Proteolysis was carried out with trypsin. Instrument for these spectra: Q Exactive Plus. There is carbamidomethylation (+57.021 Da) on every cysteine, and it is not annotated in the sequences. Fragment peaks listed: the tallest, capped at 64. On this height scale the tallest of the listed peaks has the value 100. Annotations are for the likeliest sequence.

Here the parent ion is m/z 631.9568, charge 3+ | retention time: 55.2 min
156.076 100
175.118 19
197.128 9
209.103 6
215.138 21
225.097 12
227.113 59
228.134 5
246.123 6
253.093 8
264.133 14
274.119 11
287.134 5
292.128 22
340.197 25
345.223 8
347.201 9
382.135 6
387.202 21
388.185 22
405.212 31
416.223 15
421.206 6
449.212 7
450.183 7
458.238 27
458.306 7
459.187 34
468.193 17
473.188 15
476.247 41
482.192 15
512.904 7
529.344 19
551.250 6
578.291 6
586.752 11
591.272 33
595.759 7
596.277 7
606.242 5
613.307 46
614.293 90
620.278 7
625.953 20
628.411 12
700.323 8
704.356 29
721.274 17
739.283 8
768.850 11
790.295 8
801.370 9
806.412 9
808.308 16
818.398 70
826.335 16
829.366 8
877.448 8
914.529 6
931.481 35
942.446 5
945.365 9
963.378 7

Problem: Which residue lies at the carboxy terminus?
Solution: Arginine (R)

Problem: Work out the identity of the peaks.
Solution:
175.118 → y1+
215.138 → a2+
225.097 → internal SH
228.134 → internal LN
253.093 → internal DH
287.134 → y5-H2O++
347.201 → y3+
382.135 → internal DHE
458.238 → y4-H2O+
473.188 → b8-H2O++
476.247 → y4+
482.192 → b8++
512.904 → y13+++
551.250 → y14+++
578.291 → y10++
586.752 → b10-H2O++
591.272 → y5+
595.759 → b10++
625.953 → parent-H2O+++
700.323 → y12++
704.356 → y6+
721.274 → b6-H2O+
739.283 → b6+
768.850 → y13++
801.370 → y7-NH3+
808.308 → b7-H2O+
818.398 → y7+
931.481 → y8+
945.365 → b8-H2O+
963.378 → b8+

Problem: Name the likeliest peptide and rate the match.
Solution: ELDHEDSHLNLDETAR (confidence 99%)